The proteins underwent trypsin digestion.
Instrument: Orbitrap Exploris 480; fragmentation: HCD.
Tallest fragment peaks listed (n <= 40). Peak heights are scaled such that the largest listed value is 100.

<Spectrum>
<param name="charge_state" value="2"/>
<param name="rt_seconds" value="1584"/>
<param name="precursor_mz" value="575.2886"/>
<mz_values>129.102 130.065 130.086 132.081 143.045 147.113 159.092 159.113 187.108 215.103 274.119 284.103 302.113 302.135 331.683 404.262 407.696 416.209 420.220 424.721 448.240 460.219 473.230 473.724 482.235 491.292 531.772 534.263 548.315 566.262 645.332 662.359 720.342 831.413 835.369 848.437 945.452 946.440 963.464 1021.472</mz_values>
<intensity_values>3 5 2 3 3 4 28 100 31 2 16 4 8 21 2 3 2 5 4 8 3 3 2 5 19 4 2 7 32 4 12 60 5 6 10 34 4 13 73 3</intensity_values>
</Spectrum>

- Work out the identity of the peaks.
  147.11 is y1 +K | 404.26 is y3 +TR | 491.29 is y4 +S | 548.32 is y5 +G | 662.36 is y6 +N | 331.68 is y6 2+ | 848.44 is y7 +W | 424.72 is y7 2+ | 963.46 is y8 +D | 482.24 is y8 2+ | 531.77 is y9 2+ +V | 187.11 is b2 +SV | 302.14 is b3 +D | 129.10 is y1-H2O | 130.09 is y1-NH3 | 645.33 is y6-NH3 | 831.41 is y7-NH3 | 416.21 is y7-NH3 2+ | 945.45 is y8-H2O | 946.44 is y8-NH3 | 473.23 is y8-H2O 2+ | 473.72 is y8-NH3 2+ | 159.11 is a2 | 215.10 is int(VD) | 274.12 is int(DW-CO) | 302.11 is int(DW) | 159.09 is immonium W

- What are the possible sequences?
  SVDWNGSTRK [99%]

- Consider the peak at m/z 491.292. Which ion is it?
  The signal at m/z 491.292 corresponds to y4, namely the last 4 residues (STRK), charge 1+.

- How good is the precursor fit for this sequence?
  Expected m/z 575.2860; deviation +4.5 ppm.

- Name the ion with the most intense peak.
  Ion: a2. m/z: 159.113. Corresponds to the first 2 residues (SV), charge 1+, minus CO.